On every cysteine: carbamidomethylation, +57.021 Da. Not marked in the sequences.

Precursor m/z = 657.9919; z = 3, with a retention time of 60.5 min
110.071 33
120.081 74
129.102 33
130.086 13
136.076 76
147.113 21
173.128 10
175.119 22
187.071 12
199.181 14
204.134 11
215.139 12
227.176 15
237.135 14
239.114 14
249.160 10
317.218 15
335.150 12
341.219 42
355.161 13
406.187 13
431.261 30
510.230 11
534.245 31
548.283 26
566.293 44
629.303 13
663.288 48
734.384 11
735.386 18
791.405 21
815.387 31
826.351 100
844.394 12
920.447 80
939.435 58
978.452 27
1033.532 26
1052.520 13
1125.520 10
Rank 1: HVDLTPAGEILYEQACR [99%]
Mods: only the fixed ones | Formula: C85H134N24O28S | Calculated mass: 1970.9520 Da | Bonds covered: 12 of 16 | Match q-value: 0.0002 | Measured neutral mass: 1970.954 Da | Order taken from the database: H1-V2, D3-T5, P6-A7
Annotation: y1 175.119 | y2 335.150 | y3 406.187 | y4 534.245 | y5 663.288 | y6 826.351 | y7 939.435 | y8 1052.520 | b2 237.135 | b5 566.293 | b7 734.384 | b8 791.405 | b9 920.447 | b10 1033.532 | b5-H2O 548.283 | internal-GE 187.071 | internal-IL-CO 199.181 | internal-LT 215.139 | internal-IL 227.176 | internal-PAGE 355.161 | imm. H 110.071 | imm. Y 136.076

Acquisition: Enzyme: trypsin. Fragmentation was carried out by HCD, with Orbitrap Exploris 480 as the instrument.